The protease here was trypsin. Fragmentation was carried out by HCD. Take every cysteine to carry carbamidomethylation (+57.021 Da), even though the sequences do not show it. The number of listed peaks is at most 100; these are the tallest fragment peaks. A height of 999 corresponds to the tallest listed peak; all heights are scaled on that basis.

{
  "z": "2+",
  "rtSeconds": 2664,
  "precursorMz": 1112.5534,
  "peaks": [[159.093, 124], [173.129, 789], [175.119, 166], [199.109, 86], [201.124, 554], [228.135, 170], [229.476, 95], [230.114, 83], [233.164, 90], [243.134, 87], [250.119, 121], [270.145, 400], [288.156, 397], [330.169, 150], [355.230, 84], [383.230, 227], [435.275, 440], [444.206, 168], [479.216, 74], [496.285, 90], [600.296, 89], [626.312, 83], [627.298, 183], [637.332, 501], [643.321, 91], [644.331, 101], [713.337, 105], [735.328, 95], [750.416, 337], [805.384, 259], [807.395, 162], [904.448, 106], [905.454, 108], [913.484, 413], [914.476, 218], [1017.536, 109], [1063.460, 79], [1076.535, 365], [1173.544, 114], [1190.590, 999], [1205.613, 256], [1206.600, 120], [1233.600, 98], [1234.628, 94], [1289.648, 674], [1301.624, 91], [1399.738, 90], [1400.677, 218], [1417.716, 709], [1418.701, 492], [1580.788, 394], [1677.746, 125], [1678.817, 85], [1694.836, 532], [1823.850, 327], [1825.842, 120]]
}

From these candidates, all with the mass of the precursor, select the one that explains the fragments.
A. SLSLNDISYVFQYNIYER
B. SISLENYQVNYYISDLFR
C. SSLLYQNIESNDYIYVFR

Answer: B
Matching the b and y ions to the spectrum gives 4 for A, 16 for B and 4 for C.

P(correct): 99%
Peaks accounted for: a2 at 173.129, y1 at 175.119, b2 at 201.124, int QV at 228.135, int LE at 243.134, b3-H2O at 270.145, b3 at 288.156, int SLE at 330.169, b4-H2O at 383.230, y3 at 435.275, int YISD at 479.216, b6-H2O at 626.312, b6-NH3 at 627.298, y5 at 637.332, b6 at 644.331, y6 at 750.416, b7 at 807.395, y7 at 913.484, y8 at 1076.535, y9-NH3 at 1173.544, y9 at 1190.590, y10 at 1289.648, y11-NH3 at 1400.677, y11 at 1417.716, y12 at 1580.788, y13 at 1694.836, y14 at 1823.850